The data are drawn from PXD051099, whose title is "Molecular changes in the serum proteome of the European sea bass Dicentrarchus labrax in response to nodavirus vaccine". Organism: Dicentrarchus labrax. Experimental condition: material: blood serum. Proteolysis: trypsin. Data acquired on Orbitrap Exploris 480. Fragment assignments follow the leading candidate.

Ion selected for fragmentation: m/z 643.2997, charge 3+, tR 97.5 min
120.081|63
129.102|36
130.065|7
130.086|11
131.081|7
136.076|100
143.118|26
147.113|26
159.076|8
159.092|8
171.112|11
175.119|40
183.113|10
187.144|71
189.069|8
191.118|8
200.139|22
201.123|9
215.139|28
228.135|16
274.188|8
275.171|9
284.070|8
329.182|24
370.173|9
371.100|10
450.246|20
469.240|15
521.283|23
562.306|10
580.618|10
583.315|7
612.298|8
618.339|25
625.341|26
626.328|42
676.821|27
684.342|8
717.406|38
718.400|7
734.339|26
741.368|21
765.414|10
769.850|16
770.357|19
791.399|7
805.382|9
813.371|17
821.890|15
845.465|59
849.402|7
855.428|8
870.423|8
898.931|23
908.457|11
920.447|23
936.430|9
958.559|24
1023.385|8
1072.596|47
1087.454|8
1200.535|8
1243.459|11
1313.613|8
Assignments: 147.11 (y1), 275.17 (y3), 562.31 (y5), 805.38 (y7), 936.43 (y8), 1087.45 (y9), 1200.54 (y10), 1313.61 (y11), 821.89 (y14++), 870.42 (y15++), 580.62 (y15+++), 898.93 (y16++), 189.07 (b2), 129.10 (y1-H2O), 130.09 (y1-NH3), 200.14 (y2-H2O), 201.12 (y2-NH3), 813.37 (y14-NH3++), 159.09 (immonium W)
Potential peptides:
  MGPTEVLIEMQDWTGAK with a sodium ion in place of a proton (+21.982 Da) (unlocalised) (40%)